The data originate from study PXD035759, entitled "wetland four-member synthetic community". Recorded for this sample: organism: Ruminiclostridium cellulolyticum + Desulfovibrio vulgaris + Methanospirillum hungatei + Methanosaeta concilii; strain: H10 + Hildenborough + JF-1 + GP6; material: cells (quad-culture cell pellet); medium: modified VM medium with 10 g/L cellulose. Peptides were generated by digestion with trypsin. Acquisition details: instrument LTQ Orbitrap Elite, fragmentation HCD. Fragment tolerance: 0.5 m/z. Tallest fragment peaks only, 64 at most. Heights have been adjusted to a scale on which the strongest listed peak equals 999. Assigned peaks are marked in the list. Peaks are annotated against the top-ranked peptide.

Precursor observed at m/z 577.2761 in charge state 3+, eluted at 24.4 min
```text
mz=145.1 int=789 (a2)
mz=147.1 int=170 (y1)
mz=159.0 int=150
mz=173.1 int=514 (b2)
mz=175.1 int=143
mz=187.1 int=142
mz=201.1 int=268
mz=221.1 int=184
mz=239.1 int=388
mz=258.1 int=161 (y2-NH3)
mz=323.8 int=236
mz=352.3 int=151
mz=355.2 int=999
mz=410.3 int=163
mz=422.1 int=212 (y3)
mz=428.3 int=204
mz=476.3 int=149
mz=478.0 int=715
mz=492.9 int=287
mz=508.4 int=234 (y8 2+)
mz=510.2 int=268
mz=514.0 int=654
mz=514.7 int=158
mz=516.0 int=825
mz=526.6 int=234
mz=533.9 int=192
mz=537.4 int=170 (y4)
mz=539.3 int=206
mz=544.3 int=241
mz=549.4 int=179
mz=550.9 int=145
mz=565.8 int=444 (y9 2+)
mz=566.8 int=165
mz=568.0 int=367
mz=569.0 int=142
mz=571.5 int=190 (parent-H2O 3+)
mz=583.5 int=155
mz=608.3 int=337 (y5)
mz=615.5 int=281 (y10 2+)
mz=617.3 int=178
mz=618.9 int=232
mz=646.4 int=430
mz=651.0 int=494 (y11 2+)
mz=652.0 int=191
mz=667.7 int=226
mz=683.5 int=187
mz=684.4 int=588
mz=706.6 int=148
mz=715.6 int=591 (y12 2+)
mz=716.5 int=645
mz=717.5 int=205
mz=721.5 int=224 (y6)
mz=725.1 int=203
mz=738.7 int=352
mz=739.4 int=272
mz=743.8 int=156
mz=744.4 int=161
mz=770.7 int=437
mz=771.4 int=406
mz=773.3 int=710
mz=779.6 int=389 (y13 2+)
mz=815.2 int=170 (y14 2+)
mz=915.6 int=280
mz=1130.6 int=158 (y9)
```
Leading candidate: TAQEAVDFM[Oxidation]IADM[Oxidation]KK
Estimated probability: 0.99
Modified residues: oxidation on M9 and oxidation on M13 | Calculated mass: 1728.8063 Da | Intensity explained: 28% | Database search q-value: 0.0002 | Protein: Extracellular solute-binding protein family 1 (Ccel_2112, B8I424) | Observed mass: 1728.806 Da | Order taken from the database: F8-M9, M13-K14